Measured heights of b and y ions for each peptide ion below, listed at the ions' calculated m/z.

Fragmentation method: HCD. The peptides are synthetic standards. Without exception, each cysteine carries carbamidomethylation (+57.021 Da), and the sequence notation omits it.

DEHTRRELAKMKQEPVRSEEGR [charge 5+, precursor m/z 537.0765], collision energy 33
[465.244, 100] y8^2
[593.794, 90] y10^2
[529.765, 59] y9^2
[499.265, 42] b12^3
[618.826, 37] b10^2
[175.119, 35] y1
[584.965, 29] b14^3
[657.842, 29] y11^2
[586.649, 23] y15^3
[541.951, 23] b13^3
[748.394, 23] b12^2
[245.077, 22] b2
[232.140, 21] y2
[684.346, 11] b11^2
[361.183, 8] y3
[525.275, 8] y13^3
[482.577, 8] y12^3
[462.718, 8] b7^2
[367.183, 6] y6^2
[310.498, 4] y8^3

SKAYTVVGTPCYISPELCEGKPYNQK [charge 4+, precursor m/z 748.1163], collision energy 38
[649.330, 100] y5
[650.351, 52] b6
[731.853, 31] y12^2
[389.214, 31] y3
[389.216, 31] y6^2
[216.134, 23] b2
[834.447, 21] y7
[1123.520, 19] y9
[775.369, 19] y13^2
[963.489, 12] y8
[1462.699, 12] y12
[147.113, 11] y1
[1236.604, 11] y10
[618.806, 10] y10^2
[749.419, 10] b7
[287.171, 10] b3
[275.171, 9] y2
[552.278, 9] y4
[1549.732, 9] y13
[551.282, 9] b5
[450.235, 9] b4
[907.488, 9] b9
[562.264, 8] y9^2
[806.441, 8] b8
[777.425, 5] y6
[683.327, 4] y11^2
[1365.647, 4] y11
[1219.590, 3] b22^2
[488.238, 3] y12^3
[694.992, 3] y17^3
[913.443, 3] y15^2
[831.911, 3] y14^2
[1662.816, 2] y14
[1164.572, 2] b11
[325.679, 2] b6^2
[375.213, 2] b7^2
[195.111, 1] y3^2
[454.248, 1] b9^2

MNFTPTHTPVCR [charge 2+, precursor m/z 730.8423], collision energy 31
[967.478, 100] y8
[246.091, 41] b2
[484.243, 31] y8^2
[531.271, 29] y4
[632.318, 21] y5
[393.159, 19] b3
[1068.526, 13] y9
[534.766, 13] y9^2
[769.377, 13] y6
[1215.594, 11] y10
[175.119, 9] y1
[870.425, 9] y7
[665.322, 7] y11^2
[494.207, 7] b4
[608.301, 6] y10^2
[930.414, 3] b8
[385.192, 2] y6^2
[514.237, 2] b9^2

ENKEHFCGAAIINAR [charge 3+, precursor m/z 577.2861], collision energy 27
[473.283, 100] y4
[657.404, 80] y6
[586.367, 74] y5
[785.463, 51] y8
[360.199, 32] y3
[743.883, 21] y13^2
[572.746, 20] b10^2
[629.288, 18] b11^2
[679.835, 16] y12^2
[945.493, 16] y9
[728.441, 14] y7
[638.289, 14] b5
[175.119, 14] y1
[537.227, 13] b9^2
[615.314, 12] y11^2
[800.904, 9] y14^2
[546.785, 8] y10^2
[293.687, 8] y5^2
[473.250, 7] y9^2
[244.093, 7] b2
[1144.484, 5] b10
[393.182, 4] b6^2
[1092.562, 4] y10
[473.198, 4] b7^2
[246.156, 4] y2
[778.370, 3] b14^2
[372.188, 3] b3

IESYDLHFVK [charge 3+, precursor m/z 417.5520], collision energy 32
[147.113, 100] y1
[758.420, 98] y6
[393.250, 84] y3
[530.309, 81] y4
[243.134, 53] b2
[643.393, 50] y5
[246.181, 40] y2
[461.245, 39] y7^2
[504.761, 36] y8^2
[322.200, 25] y5^2
[921.483, 24] y7
[379.713, 21] y6^2
[265.658, 20] y4^2
[1008.515, 8] y8
[197.128, 7] y3^2
[330.166, 4] b3
[569.282, 3] y9^2
[608.256, 2] b5
[429.703, 1] b7^2
[493.229, 1] b4
[858.399, 1] b7